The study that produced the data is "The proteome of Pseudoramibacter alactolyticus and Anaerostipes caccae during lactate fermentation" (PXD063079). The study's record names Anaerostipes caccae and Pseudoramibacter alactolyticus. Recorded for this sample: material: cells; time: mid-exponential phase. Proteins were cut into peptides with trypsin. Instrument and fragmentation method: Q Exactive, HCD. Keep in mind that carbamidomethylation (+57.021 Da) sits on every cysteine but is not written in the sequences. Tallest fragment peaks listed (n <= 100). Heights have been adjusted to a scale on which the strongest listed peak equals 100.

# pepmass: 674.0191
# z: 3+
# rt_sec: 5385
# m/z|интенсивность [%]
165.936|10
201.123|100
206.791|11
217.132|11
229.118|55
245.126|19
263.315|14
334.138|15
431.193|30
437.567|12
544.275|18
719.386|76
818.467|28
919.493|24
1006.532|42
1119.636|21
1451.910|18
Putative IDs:
1) DLEPFADILSTVSCALIR, 90%
PTMs: only the fixed ones | Chemical formula: C89H146N22O29S | Error: +0.4 ppm | Matched intensity: 87% | Backbone bonds with an ion: 6 of 17 | Species: Pseudoramibacter alactolyticus | Neutral mass: 2019.035 Da | Order not fixed by the main ion series: D1-L2, E3-I8, S13-R18
What each peak is: 719.386 is y6 | 818.467 is y7 | 919.493 is y8 | 1006.532 is y9 | 1119.636 is y10 | 229.118 is b2 | 201.123 is a2 | 217.132 is internal PF-CO | 245.126 is internal PF | 334.138 is internal FAD | 431.193 is internal PFAD | 544.275 is internal PFADI